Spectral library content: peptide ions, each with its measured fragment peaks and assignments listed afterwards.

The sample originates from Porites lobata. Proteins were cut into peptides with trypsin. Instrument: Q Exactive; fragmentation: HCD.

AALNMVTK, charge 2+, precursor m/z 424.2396
70.066=36 72.081=80[Imm-V] 74.061=27[Imm-T] 84.045=27 84.081=43[Imm-K-NH3]
86.097=1000[Imm-L/I] 87.056=21[Imm-N] 97.395=27 102.055=19 104.053=19[Imm-M]
113.071=13 115.087=317[a2] 120.081=56 125.108=20 129.066=12
129.102=70[y1-H2O] 130.086=38[y1-NH3] 132.102=15 136.076=129 143.081=184[b2]
147.113=131[y1] 155.118=23 157.133=137[int(AL-CO)] 159.076=13 159.113=46
165.055=73 169.134=22 173.128=167[int(VT-CO)] 175.119=40 182.081=402
183.113=17[int(VT-H2O)] 185.128=55[int(AL)] 185.165=20 187.144=20 189.123=16
197.128=134 201.123=109[int(VT)] 207.113=19 209.129=12 210.025=13
215.139=271 217.137=18 225.123=54 228.134=49[int(LN)] 230.150=18[y2-H2O]
235.107=23 240.134=19 243.134=62 246.090=23[int(NM)] 248.160=87[y2]
249.159=38 255.145=25 260.197=22 272.172=27 287.160=15
295.165=16 315.671=25 343.208=40 345.159=21[int(NMV)] 347.229=36[y3]
359.172=35[int(LNM)] 446.206=14[int(NMVT)] 478.269=37[y4] 490.277=68 548.304=17
575.285=16[y5-NH3] 591.324=20 592.312=95[y5] 648.345=109 661.386=15
705.395=73[y6] 717.369=14 735.378=53
How sure: 0.99

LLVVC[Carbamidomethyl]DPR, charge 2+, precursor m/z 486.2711
70.066=206[Imm-P] 72.081=259[Imm-V] 74.061=53 84.045=30 84.081=68
86.097=1000[Imm-L/I] 87.056=16 88.040=26[Imm-D] 97.394=46 101.071=10
101.108=18 102.055=27 104.053=26 110.072=24 116.071=12
119.082=24 120.081=273 129.102=144 130.065=27 130.086=40
136.076=56 143.118=71 147.113=69 157.133=21 158.092=20[y1-NH3]
159.076=19 159.092=21 169.134=19 171.113=34 171.149=72[int(VV-CO)]
175.119=94[y1] 178.053=22 183.149=11 185.074=21 185.092=10
185.128=36 185.164=50[int(LV-CO)] 186.087=20 186.123=25 187.144=24
197.128=26 199.144=40[int(VV)] 199.180=518[a2] 200.049=20 201.105=19
201.123=52 204.134=11 207.113=24 213.160=36[int(LV)] 215.139=43
221.128=11 226.155=35 227.175=406[b2] 229.100=19 229.118=17
230.113=34 244.165=270 253.093=26 255.145=38[y2-NH3] 272.171=945[y2]
276.065=30[int(C[Carbamidomethyl]D)] 281.222=22 287.150=21 297.134=38 299.118=19
300.119=28 315.145=11 326.244=72[b3] 357.250=10 375.133=26[int(VC[Carbamidomethyl]D)]
395.204=20 401.218=33 410.218=25 543.277=41 547.229=76[y4]
552.219=10 646.297=124[y5] 709.329=25 745.366=209[y6] 858.448=26[y7]
How sure: 0.98

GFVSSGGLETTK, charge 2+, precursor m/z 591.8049
84.045=43[Imm-E-H2O] 84.081=124[Imm-K-NH3] 86.097=351[Imm-L/I] 87.056=34 97.394=52
97.716=42 101.071=39 102.055=93[Imm-E] 110.071=19 115.087=17
120.081=342[Imm-F] 129.102=122[y1-H2O] 130.050=17 130.086=68[y1-NH3] 136.076=203
143.118=37[int(GL-CO)] 145.060=31[int(SG)] 147.076=20 147.113=167[y1] 155.081=156
159.113=87[int(VS-CO)] 169.134=18 171.112=36[int(GL)] 173.056=79 173.092=42
175.119=55 177.102=857[a2] 185.092=29 185.164=33 186.124=35
187.071=38 187.108=191[int(VS)] 187.144=18 197.128=46 199.180=16
201.123=54 204.134=44 205.097=1000[b2] 210.025=73 214.118=19
215.139=38 216.098=76 217.135=19 218.149=19 219.149=33
223.108=33 226.118=32 228.134=46[int(GGL)] 229.118=19 231.149=30
233.164=50 244.166=37 245.129=16 246.127=19 247.107=19
248.160=20[y2] 251.068=188 259.144=114 261.159=95 262.118=46
268.166=17 292.128=16 302.098=124 304.165=160[b3] 318.144=17
333.192=17 340.175=36 341.179=47 349.208=200[y3] 357.212=35
361.150=44 369.224=34 372.715=40 373.187=16[b4-H2O] 376.161=38
377.214=36 387.704=58[y8-H2O²⁺] 391.197=57[b4] 419.225=86 432.233=17
465.161=17 478.250=80[y4] 505.272=99 516.180=52 563.281=39
573.265=62 604.341=132 648.358=59[y6] 705.377=263[y7] 713.323=17
717.426=90 744.424=42 792.409=354[y8] 843.418=32 861.432=76[y9-H2O]
863.460=60 879.352=16 879.441=814[y9] 917.347=16 978.508=182[y10]
How sure: 0.99

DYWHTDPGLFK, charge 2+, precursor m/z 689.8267
101.071=45 102.055=78 104.053=76 110.072=455[Imm-H] 120.081=748[Imm-F]
129.102=328[y1-H2O] 130.086=216[y1-NH3] 136.076=248[Imm-Y] 143.118=50[int(GL-CO)] 147.113=357[y1]
155.081=97[int(PG)] 159.092=778[Imm-W] 169.133=40 171.113=39[int(GL)] 173.128=75
175.119=75 178.053=105 183.149=65 185.128=66 185.165=52
187.144=100 195.149=62 197.129=40 199.071=40 199.181=61
200.092=89 201.123=119 210.025=220 211.144=109 212.103=39
213.087=75[int(DP)] 213.160=45 215.139=92 216.098=46 217.137=56
219.149=43 223.144=39 226.082=148 226.119=73 229.119=38
233.165=43 235.144=45 239.114=40[int(HT)] 243.134=46 244.093=273
245.132=46 247.144=175 251.068=45 251.103=228[a2] 260.197=45
263.139=73 268.165=149[int(PGL)] 276.171=64[y2-H2O] 279.098=66[b2] 282.181=60
290.175=45 294.181=343[y2] 324.145=130[int(WH)] 326.171=50 327.130=53
336.131=55[int(HTD-H2O)] 345.156=60 346.212=80 354.141=197[int(HTD)] 366.141=45
373.151=208 384.151=46 387.239=79 391.161=186 413.276=93
415.234=73[int(PGLF)] 428.194=63 433.245=43 448.736=67[y8-H2O²⁺] 457.740=164[y8²⁺]
540.220=93[int(WHTD)] 542.267=65[y9-NH3²⁺] 543.329=50 550.779=71[y9²⁺] 561.340=1000[y5]
574.241=55[a4] 574.300=42 602.236=93[b4] 672.394=39 681.322=40
699.402=75 700.406=80 703.282=61[b5] 756.426=244 757.428=328
777.414=130[y7] 800.299=93[b6-H2O] 818.310=222[b6] 840.355=38 855.494=93
856.497=133 914.473=138[y8] 972.380=52[b8] 987.537=66 1085.468=46[b9]
How sure: 0.99

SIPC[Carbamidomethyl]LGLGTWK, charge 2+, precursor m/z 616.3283
86.050=14 86.097=503[Imm-L/I] 87.056=38 97.395=31 101.071=24
102.055=25 103.385=14 104.053=17 113.108=15 115.087=68
120.081=120 127.087=19 128.107=28 129.066=22 129.102=94[y1-H2O]
130.065=29 130.086=73[y1-NH3] 132.081=45 133.061=19 136.076=155
141.102=365 143.118=17[int(LG-CO)] 147.113=147[y1] 155.081=55 159.092=126[Imm-W]
166.086=17 167.081=20 169.134=14 170.060=13 171.113=18[int(LG)]
173.128=793[a2] 175.119=49 177.102=13 178.053=17 183.113=22[b2-H2O]
183.149=20[int(IP-CO)] 185.165=27 187.086=121 187.144=20 197.128=19
199.181=33 201.123=146[b2] 210.025=50 211.144=17[int(IP)] 214.118=16
215.139=17 217.082=18 219.149=16 223.108=24 227.154=18
227.175=19 228.134=20[int(GLG)] 229.119=17 230.096=147[int(PC[Carbamidomethyl]-CO)] 233.165=20
242.149=30 243.134=16 245.129=14 249.123=23 258.091=313[int(PC[Carbamidomethyl])]
260.197=14 272.175=189 277.118=26 280.165=38[b3-H2O] 288.134=16[int(TW)]
300.170=115 333.192=44[y2] 341.161=17 355.234=15 361.244=23
371.174=62[int(IPC[Carbamidomethyl])] 372.123=18 412.186=63 428.197=16[int(PC[Carbamidomethyl]LG)] 434.239=16[y3]
465.737=214 473.252=17[y4-H2O] 476.272=16 491.261=63[y4] 507.265=58[y9-H2O²⁺]
516.271=1000[y9²⁺] 541.279=18[int(PC[Carbamidomethyl]LGL)] 570.231=50 590.313=25 599.260=30
604.344=23[y5] 625.312=16 661.366=168[y6] 681.338=32 756.441=15[y7-H2O]
774.450=238[y7] 776.393=30 802.441=20 833.413=78 867.420=18
913.448=13 930.467=224 934.480=185[y8] 1013.521=15[y9-H2O] 1031.534=248[y9]
How sure: 0.99

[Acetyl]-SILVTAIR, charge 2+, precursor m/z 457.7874
67.055=18 69.071=16 70.066=54 72.081=54[Imm-V] 79.055=33
81.070=53 86.097=1000[Imm-L/I] 91.055=26 93.070=55 95.086=35
97.395=17 105.070=25 107.086=38 117.070=16 119.086=37
120.081=73 121.101=44 129.102=12 130.050=11[b1] 133.101=15
136.076=16 145.101=20 147.117=65 149.133=14 161.132=62
163.148=16 166.086=56 175.119=96[y1] 185.165=52[int(LV-CO)] 189.127=11
197.128=15 199.180=49[int(IL-CO)] 201.123=22[int(VT)] 207.138=21 213.159=26[int(LV)]
215.139=13[a2] 225.123=354[b2-H2O] 227.175=33[int(IL)] 233.057=13 243.134=225[b2]
249.052=77 251.068=204 253.118=16 271.177=28[y2-NH3] 288.203=26[y2]
307.094=104 328.223=33[a3] 356.218=141[b3] 359.240=53[y3] 441.203=155
460.288=321[y4] 541.346=13[y5-H2O] 559.356=376[y5] 672.440=152[y6]
How sure: 0.99